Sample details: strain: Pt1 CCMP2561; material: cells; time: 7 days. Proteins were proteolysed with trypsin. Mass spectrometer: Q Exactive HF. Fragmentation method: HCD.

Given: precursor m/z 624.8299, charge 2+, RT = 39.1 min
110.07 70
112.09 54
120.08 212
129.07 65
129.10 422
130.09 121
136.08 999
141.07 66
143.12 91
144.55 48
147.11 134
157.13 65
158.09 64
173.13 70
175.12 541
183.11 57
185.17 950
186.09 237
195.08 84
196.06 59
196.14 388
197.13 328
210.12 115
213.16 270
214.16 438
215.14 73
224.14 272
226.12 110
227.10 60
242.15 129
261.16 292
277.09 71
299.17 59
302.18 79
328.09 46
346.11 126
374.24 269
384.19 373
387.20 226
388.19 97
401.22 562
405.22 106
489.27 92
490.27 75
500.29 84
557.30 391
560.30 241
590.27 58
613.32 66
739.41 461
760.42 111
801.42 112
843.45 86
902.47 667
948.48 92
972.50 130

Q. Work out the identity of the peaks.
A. {"y1 +K": 147.11, "y2 +N": 261.16, "y3 +L": 374.24, "y4 +D": 489.27, "y5 +A": 560.30, "y7 +SL": 760.42, "b2 +VI": 213.16, "y1-H2O": 129.10, "y1-NH3": 130.09, "y9-CH4SO": 972.50, "a2": 185.17}

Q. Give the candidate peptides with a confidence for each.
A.
1) VIEM[Oxidation]SLADLNK (prob. 0.99)

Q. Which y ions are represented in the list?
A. y1, y2, y3, y4, y5 and y7.

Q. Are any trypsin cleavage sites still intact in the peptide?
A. There are none.

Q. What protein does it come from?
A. Small ribosomal subunit protein eS1 (PHATRDRAFT_17545, B7FPM3), residues 65 to 75.